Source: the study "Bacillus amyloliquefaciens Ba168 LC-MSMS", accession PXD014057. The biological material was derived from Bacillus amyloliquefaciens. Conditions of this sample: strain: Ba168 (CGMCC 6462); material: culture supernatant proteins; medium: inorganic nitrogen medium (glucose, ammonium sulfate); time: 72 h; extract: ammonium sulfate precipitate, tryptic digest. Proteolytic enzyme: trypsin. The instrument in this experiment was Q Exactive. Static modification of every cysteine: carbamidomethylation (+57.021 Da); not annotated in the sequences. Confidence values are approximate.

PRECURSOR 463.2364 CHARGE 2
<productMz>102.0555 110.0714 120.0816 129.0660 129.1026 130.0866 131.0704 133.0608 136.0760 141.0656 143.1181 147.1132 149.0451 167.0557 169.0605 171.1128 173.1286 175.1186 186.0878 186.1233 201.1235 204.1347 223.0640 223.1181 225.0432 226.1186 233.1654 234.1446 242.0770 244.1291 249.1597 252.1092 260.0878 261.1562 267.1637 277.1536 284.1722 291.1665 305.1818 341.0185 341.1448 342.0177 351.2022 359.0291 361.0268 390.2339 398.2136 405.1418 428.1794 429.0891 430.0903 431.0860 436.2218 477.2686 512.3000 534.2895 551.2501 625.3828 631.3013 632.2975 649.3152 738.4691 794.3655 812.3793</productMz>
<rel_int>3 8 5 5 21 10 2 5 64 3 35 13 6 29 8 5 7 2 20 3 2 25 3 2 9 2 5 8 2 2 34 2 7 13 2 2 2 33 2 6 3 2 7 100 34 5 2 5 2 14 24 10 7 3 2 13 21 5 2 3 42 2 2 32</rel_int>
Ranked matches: {"IYDGSVSGK": "almost certain, 99%"}
Modifications: none; Theoretical neutral mass: 924.4553 Da; Backbone bonds with an ion: 8 of 8; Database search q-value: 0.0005; From protein: ATP synthase subunit delta (atpH, A0A0D7XQ53); Residues: 160-168
Peak assignments: 136.0760 is immonium Y, 649.3152 is y7, 249.1597 is a2, 291.1665 is y3, 812.3793 is y8, 204.1347 is y2, 129.1026 is y1-H2O, 147.1132 is y1, 534.2895 is y6, 130.0866 is y1-NH3, 260.0878 is internal DGS, 390.2339 is y4, 477.2686 is y5, 186.1233 is y2-H2O, 226.1186 is internal GSV-H2O, 242.0770 is internal DGS-H2O, 277.1536 is b2, 244.1291 is internal GSV, 631.3013 is y7-H2O, 794.3655 is y8-H2O